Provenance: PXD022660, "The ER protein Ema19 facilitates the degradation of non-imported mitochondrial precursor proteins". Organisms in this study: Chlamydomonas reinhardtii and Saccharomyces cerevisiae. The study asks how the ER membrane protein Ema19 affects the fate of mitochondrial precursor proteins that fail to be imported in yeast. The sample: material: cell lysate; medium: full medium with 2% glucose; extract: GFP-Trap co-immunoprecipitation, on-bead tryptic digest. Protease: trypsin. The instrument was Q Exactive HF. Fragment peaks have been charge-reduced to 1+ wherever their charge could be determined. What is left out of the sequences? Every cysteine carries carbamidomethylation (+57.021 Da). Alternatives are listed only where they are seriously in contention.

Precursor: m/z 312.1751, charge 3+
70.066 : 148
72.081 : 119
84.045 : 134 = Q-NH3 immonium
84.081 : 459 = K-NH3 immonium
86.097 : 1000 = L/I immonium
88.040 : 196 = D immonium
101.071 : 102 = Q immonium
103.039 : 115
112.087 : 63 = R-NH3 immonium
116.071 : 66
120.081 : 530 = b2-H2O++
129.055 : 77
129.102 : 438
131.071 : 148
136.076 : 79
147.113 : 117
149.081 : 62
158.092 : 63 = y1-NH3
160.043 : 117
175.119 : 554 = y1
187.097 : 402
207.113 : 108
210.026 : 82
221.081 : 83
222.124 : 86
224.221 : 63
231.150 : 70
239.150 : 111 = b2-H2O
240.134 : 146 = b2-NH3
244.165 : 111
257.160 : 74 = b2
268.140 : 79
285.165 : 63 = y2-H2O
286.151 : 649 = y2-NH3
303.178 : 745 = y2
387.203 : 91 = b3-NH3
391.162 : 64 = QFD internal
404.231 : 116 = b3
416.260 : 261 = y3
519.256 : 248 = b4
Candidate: KQFDLQR 99%
Modifications: none; Calculated mass: 933.5032 Da; Precursor mass error: +0.3 ppm; Intensity explained: 69%; Bonds covered: 5 of 6; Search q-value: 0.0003; Protein's organism: Saccharomyces cerevisiae; Measured neutral mass: 933.503 Da; Stretches of unproven order: K1-Q2